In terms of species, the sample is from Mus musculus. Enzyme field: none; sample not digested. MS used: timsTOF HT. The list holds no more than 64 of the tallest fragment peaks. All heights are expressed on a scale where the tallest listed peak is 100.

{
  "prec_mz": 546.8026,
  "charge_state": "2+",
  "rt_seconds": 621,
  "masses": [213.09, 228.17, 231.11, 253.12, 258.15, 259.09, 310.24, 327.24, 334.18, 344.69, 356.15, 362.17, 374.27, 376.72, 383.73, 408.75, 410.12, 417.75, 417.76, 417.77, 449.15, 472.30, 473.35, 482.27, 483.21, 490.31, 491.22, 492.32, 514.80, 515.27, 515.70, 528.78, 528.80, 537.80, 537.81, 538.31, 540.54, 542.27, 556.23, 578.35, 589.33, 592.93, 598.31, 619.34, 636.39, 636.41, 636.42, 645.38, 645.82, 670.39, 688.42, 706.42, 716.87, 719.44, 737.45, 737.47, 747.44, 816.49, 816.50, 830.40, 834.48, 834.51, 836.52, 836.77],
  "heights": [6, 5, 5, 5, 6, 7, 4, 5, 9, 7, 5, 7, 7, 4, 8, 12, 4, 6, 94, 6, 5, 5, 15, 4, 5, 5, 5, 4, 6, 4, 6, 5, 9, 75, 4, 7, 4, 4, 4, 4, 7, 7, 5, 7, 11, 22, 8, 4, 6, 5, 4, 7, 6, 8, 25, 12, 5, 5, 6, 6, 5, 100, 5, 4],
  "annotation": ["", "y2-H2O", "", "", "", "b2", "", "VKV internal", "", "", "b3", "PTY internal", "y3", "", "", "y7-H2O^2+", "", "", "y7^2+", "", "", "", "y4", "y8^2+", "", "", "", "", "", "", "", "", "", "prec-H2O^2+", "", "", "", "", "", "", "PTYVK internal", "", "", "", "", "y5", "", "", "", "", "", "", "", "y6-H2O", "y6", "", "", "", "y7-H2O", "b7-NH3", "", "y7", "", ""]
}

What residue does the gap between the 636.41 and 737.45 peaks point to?
The difference is 101.04, which corresponds to threonine (T), residue mass 101.05.

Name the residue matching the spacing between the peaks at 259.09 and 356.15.
The difference is 97.06, which corresponds to proline (P), residue mass 97.05.

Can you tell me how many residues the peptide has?
Residue count: 9.

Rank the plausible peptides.
EEPTYVKVK
How sure: 0.99

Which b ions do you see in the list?
b2 and b3.

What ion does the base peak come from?
The peak at m/z 834.51 is y7: the last 7 residues (PTYVKVK), charge 1+.